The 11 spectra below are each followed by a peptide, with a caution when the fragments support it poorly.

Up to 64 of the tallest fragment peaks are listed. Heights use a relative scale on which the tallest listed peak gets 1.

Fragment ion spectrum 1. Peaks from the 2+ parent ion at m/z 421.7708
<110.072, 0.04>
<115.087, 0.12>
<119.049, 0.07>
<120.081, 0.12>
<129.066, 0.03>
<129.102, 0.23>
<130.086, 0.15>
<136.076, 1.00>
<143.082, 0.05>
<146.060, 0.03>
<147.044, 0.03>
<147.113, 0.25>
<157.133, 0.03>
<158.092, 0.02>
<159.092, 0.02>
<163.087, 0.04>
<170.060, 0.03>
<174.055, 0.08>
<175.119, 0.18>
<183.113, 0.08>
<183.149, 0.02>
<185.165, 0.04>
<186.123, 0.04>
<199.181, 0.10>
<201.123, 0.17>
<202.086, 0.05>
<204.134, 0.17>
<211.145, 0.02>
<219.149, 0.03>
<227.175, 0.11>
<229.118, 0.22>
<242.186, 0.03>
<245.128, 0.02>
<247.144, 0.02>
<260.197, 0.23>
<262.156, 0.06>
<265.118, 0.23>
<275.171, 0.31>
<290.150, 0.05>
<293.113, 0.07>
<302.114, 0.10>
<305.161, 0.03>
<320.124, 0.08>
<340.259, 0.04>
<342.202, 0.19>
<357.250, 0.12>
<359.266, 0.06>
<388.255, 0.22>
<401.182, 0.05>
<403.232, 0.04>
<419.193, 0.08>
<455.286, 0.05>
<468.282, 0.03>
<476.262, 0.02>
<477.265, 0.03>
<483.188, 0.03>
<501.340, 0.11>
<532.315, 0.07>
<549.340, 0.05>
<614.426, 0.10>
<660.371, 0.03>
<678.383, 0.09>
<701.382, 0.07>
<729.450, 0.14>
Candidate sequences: {"LDLLLAGK": 0.90, "IDIIIAGK": 0.10}
Chemical formula: C39H71N9O11
Monoisotopic mass: 841.5273 Da
Residues whose order the peaks leave open: none
Fragment assignments (best match):
y1-H2O 129.10
y1-NH3 130.09
y1 147.11
y2-H2O 186.12
a2 201.12
y2 204.13
b2 229.12
y3 275.17
int(LLL) 340.26
b3 342.20
y4 388.26
b4 455.29
y5 501.34
y6 614.43
y7 729.45

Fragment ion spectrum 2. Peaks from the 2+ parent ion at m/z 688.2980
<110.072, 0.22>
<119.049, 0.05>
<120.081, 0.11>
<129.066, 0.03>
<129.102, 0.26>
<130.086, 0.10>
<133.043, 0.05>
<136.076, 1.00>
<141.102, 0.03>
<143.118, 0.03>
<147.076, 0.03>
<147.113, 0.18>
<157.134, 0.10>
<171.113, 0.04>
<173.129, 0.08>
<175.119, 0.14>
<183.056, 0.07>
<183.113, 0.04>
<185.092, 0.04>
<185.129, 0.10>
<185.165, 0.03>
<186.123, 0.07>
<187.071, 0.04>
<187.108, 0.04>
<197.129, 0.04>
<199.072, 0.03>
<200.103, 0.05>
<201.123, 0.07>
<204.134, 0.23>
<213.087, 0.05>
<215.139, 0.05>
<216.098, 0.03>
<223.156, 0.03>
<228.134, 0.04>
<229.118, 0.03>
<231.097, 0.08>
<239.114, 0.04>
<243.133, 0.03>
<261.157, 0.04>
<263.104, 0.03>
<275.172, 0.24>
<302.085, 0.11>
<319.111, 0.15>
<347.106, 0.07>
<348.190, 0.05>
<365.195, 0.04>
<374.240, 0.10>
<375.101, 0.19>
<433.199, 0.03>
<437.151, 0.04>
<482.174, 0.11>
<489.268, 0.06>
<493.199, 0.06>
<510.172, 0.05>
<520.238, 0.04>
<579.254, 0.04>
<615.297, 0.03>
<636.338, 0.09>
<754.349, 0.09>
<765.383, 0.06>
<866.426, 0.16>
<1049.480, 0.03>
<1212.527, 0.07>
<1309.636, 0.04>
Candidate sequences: unknown

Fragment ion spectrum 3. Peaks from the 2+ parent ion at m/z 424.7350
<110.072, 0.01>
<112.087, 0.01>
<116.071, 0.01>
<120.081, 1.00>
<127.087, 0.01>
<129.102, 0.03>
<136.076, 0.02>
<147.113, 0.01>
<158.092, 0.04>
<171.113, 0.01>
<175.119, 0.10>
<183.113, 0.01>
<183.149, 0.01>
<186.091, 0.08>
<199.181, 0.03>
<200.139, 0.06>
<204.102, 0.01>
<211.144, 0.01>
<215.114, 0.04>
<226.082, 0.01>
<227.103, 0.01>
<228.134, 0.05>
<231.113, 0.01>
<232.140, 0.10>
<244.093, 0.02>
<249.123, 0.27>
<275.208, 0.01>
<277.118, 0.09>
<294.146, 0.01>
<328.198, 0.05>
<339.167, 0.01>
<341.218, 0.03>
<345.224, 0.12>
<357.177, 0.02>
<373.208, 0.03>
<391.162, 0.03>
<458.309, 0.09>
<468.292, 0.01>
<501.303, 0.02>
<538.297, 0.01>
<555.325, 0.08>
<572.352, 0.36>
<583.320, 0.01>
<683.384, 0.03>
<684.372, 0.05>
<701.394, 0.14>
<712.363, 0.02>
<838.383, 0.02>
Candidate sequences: {"FENLLGR": 0.95}
Chemical formula: C38H61N11O11
Monoisotopic mass: 847.4552 Da
Residues whose order the peaks leave open: none
Fragment assignments:
imm R-NH3 112.09
imm F 120.08
y1-NH3 158.09
int(LG) 171.11
y1 175.12
int(NL-CO) 200.14
y2-NH3 215.11
int(EN-H2O) 226.08
int(NL) 228.13
y2 232.14
int(EN) 244.09
a2 249.12
b2 277.12
y3-NH3 328.20
int(ENL-H2O) 339.17
int(NLL) 341.22
y3 345.22
int(ENL) 357.18
b3 391.16
y4 458.31
y5-NH3 555.33
y5 572.35
y6-H2O 683.38
y6-NH3 684.37
y6 701.39

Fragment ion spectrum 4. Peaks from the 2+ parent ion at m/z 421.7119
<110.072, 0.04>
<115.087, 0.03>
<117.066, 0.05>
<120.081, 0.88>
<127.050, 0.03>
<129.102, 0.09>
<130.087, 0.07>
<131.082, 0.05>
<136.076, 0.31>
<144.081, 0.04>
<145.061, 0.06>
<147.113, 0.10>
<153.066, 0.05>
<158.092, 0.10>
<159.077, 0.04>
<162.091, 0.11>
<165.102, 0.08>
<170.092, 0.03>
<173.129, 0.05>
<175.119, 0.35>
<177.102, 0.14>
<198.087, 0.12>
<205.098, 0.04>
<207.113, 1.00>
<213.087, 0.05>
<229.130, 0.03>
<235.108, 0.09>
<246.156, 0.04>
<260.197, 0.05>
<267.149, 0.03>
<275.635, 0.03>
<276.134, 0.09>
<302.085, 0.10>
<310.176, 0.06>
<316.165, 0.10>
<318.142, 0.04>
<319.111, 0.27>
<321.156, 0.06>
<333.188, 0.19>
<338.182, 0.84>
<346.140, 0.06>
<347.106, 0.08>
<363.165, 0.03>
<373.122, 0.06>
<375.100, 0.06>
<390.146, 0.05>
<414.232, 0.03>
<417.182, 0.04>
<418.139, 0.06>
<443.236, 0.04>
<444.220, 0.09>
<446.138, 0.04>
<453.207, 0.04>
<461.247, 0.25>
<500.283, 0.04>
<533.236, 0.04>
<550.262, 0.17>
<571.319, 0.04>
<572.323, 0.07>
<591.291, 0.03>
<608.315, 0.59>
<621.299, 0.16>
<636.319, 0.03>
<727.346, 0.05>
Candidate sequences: {"SFFQSAR": 0.90}
Chemical formula: C38H55N11O11
Monoisotopic mass: 841.4083 Da
Residues whose order the peaks leave open: S1-F2
Fragment assignments:
imm F 120.08
int(SA-CO) 131.08
y1-NH3 158.09
int(SA) 159.08
y1 175.12
a2 207.11
y2-NH3 229.13
b2 235.11
y2 246.16
int(FQ) 276.13
y3-NH3 316.17
y3 333.19
int(FQS) 363.17
y4-H2O 443.24
y4-NH3 444.22
y4 461.25
y5-NH3 591.29
y5 608.32

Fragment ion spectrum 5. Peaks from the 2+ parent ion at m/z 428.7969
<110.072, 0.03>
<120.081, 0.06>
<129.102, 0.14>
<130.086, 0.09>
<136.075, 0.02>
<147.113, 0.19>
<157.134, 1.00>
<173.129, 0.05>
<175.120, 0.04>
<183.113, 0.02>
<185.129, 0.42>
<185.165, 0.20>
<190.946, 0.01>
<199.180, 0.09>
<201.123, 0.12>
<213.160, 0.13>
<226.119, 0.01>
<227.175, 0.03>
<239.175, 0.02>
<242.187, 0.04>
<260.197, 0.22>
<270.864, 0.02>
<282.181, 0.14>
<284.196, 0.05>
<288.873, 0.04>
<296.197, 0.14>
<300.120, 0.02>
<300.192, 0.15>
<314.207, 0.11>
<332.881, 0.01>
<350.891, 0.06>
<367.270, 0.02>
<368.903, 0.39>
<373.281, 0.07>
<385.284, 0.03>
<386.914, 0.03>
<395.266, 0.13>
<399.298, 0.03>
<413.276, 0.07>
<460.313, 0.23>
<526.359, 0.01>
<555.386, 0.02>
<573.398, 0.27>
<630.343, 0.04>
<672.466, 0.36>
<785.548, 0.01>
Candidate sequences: {"ALVLSLLK": 0.99}
Chemical formula: C41H77N9O10
Monoisotopic mass: 855.5793 Da
Residues whose order the peaks leave open: none
Fragment assignments:
y1-H2O 129.10
y1-NH3 130.09
y1 147.11
a2 157.13
int(LS-CO) 173.13
int(LS-H2O) 183.11
b2 185.13
int(LV-CO) 185.17
int(LL-CO) 199.18
int(LS) 201.12
int(LV) 213.16
int(LL) 227.18
y2-H2O 242.19
y2 260.20
int(VLS-H2O) 282.18
b3 284.20
int(LSL-H2O) 296.20
int(VLS) 300.19
int(LSL) 314.21
y3 373.28
int(LVLS) 413.28
y4 460.31
y5-H2O 555.39
y5 573.40
y6 672.47
y7 785.55

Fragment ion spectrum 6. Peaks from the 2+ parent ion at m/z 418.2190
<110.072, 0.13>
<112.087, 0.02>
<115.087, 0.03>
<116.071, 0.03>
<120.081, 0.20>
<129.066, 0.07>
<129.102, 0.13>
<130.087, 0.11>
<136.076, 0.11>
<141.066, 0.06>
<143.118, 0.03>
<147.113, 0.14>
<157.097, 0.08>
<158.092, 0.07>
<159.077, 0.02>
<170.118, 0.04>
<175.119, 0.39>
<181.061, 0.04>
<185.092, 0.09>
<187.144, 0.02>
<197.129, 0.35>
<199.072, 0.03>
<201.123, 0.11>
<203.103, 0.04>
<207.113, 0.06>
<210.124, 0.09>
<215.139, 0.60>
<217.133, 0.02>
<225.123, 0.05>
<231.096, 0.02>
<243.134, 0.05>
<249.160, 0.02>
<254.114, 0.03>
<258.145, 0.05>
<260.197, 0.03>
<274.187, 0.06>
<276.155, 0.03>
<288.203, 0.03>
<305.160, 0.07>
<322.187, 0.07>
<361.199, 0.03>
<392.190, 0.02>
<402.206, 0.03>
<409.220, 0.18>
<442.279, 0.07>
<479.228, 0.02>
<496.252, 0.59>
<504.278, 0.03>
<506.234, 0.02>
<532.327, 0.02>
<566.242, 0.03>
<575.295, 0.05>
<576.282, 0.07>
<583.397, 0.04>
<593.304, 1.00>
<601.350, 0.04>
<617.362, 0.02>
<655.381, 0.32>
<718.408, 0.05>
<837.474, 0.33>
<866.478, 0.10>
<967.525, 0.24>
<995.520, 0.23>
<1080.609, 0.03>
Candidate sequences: {"ELPSSFR": 0.90}
Chemical formula: C37H58N10O12
Monoisotopic mass: 834.4236 Da
Residues whose order the peaks leave open: E1-L2
Fragment assignments:
imm R-NH3 112.09
imm F 120.08
int(PS-CO) 157.10
y1-NH3 158.09
y1 175.12
int(PS) 185.09
a2 215.14
b2-H2O 225.12
b2 243.13
y2-NH3 305.16
y2 322.19
y3-NH3 392.19
y3 409.22
y4-NH3 479.23
y4 496.25
y5-H2O 575.30
y5-NH3 576.28
y5 593.30

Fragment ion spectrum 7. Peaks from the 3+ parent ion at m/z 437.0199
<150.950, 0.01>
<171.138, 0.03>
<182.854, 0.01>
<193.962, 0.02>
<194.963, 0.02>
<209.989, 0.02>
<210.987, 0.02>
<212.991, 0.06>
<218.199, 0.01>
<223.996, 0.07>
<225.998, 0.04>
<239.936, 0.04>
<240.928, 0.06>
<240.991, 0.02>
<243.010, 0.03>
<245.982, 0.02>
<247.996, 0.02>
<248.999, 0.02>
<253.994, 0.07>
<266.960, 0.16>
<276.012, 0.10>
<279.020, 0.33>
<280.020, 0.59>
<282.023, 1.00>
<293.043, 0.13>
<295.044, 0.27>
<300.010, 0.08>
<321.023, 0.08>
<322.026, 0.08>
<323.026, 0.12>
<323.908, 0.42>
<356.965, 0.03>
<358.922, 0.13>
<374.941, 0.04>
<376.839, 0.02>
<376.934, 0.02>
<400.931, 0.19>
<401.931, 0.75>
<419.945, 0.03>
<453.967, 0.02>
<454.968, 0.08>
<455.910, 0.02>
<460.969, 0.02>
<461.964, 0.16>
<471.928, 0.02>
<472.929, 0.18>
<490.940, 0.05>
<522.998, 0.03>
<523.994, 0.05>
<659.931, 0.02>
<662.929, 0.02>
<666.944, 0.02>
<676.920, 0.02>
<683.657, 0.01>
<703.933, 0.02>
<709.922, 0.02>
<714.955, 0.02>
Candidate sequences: no confident match

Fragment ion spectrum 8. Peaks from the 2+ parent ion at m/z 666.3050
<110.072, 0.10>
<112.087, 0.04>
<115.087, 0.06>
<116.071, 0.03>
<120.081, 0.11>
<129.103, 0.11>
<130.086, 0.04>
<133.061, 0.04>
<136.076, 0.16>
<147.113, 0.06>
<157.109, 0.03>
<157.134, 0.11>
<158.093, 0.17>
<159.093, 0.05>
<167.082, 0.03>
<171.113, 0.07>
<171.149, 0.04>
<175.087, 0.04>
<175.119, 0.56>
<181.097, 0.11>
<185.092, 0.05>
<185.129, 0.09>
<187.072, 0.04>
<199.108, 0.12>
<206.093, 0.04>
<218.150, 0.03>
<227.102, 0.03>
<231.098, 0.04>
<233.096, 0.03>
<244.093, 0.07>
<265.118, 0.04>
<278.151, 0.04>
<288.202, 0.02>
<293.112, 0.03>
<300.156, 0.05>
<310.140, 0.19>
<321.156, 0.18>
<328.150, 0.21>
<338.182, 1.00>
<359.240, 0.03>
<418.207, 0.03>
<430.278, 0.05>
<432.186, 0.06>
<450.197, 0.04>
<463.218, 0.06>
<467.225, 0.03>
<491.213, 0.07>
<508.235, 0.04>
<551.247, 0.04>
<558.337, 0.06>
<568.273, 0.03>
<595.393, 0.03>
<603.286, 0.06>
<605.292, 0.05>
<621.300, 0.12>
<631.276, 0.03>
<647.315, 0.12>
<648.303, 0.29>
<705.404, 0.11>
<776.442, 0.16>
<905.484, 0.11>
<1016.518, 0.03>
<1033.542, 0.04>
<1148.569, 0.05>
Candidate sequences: none found

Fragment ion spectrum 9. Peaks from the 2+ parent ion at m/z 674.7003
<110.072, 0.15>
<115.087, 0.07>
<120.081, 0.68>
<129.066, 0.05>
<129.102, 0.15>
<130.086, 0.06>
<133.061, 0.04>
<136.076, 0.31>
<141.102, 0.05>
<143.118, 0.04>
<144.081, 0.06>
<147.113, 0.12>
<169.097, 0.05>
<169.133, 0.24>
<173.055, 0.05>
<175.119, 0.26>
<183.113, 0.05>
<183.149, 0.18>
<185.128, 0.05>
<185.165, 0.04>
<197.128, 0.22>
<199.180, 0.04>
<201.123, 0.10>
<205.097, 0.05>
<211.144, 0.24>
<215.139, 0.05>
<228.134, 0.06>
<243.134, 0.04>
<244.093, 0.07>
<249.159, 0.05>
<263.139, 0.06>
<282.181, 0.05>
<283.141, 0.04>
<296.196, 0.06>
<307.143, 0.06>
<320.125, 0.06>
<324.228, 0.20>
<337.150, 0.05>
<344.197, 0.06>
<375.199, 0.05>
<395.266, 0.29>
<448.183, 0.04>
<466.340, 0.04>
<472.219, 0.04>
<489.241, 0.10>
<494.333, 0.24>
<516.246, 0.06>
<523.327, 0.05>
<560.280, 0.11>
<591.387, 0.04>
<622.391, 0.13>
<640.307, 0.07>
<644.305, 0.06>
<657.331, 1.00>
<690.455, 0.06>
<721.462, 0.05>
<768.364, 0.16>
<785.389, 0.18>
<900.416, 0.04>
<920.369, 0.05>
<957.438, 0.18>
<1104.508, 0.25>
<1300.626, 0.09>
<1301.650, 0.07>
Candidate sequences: no peptide assigned

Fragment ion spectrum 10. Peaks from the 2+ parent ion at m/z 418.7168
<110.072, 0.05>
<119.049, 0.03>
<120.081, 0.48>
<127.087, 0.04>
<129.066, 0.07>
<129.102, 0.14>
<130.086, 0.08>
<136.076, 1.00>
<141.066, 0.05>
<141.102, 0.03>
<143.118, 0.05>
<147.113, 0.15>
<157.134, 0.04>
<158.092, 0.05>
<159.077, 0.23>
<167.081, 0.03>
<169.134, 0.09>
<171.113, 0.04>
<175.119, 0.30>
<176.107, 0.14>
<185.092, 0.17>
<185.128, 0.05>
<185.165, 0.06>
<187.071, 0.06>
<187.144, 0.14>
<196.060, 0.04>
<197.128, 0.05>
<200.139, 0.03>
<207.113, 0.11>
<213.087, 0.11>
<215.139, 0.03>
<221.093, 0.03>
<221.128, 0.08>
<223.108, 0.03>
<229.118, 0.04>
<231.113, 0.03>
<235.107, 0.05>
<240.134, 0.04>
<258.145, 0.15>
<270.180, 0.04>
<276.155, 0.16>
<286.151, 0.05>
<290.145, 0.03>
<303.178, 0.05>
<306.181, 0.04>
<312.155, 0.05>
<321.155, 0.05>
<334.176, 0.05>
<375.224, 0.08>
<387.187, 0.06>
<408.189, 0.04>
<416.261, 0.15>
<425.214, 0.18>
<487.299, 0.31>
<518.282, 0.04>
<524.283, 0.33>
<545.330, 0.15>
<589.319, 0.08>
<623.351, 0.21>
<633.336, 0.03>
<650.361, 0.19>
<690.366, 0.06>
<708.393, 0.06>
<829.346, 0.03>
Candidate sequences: {"DAYALQR": 0.85}
Chemical formula: C36H57N11O12
Monoisotopic mass: 835.4188 Da
Residues whose order the peaks leave open: D1-A2
Fragment assignments:
imm Y 136.08
y1-NH3 158.09
a2 159.08
y1 175.12
b2 187.07
y2-NH3 286.15
y2 303.18
y3 416.26
y4 487.30
y5-NH3 633.34
y5 650.36

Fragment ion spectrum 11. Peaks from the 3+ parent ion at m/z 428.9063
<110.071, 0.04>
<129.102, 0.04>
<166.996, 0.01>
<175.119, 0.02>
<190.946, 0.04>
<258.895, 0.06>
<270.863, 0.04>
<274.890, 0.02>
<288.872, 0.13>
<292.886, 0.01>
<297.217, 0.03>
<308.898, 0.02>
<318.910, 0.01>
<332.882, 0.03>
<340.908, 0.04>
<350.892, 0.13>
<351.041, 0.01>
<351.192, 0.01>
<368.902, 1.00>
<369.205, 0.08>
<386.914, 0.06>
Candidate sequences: no peptide assigned

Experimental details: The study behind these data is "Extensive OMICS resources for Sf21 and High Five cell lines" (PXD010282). Species listed for the study: Spodoptera frugiperda and Trichoplusia ni. Protein digestion was performed with trypsin. The peak lists were processed by MaxQuant, which moves fragments of known charge to their 1+ m/z.